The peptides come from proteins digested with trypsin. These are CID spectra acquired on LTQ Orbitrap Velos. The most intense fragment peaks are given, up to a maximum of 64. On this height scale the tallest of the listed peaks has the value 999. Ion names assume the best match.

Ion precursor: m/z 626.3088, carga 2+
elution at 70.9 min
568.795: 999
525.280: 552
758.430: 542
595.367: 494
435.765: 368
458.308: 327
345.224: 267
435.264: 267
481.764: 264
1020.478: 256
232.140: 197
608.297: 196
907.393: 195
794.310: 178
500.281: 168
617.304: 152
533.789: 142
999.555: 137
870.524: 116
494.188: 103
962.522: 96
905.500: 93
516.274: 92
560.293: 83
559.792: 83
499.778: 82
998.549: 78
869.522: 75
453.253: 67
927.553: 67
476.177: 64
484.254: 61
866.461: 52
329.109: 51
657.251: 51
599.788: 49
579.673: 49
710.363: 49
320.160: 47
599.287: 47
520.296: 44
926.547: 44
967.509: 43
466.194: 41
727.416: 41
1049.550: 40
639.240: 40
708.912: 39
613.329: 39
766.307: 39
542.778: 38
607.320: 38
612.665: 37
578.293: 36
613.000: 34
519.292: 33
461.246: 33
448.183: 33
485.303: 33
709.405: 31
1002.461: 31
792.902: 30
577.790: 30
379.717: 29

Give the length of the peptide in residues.
Length: 11 residues.

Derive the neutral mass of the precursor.
From (m/z − 1.00728) × 2 we get 1250.603 Da.

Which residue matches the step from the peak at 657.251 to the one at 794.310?
The step is 137.059; histidine (H) has residue mass 137.059 and matches it.

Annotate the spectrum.
y2	232.140
y3	345.224
y4	458.308
y5	595.367
y6	758.430
y6^2	379.717
y7	905.500
y7^2	453.253
y8	962.522
y8^2	481.764
y9	1049.550
y9^2	525.280
y10^2	568.795
b5	494.188
b6	657.251
b7	794.310
b8	907.393
b9	1020.478
y9-18^2	516.274
y10-18^2	559.792
b4-18	329.109
b5-18	476.177
b6-18	639.240
b9-18	1002.461
a5	466.194
p-18^2	617.304
y10-18^2 isotope	560.293

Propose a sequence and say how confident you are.
DSSGFYHLIGR (near certain)

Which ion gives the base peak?
m/z 568.795 is due to y10^2, that is, the last 10 residues (SSGFYHLIGR), charge 2+.

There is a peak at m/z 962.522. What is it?
Ion: y8. m/z: 962.522. Corresponds to the last 8 residues (GFYHLIGR), charge 1+.

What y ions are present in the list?
y2, y3, y4, y5, y6, y7, y8, y9 and y10.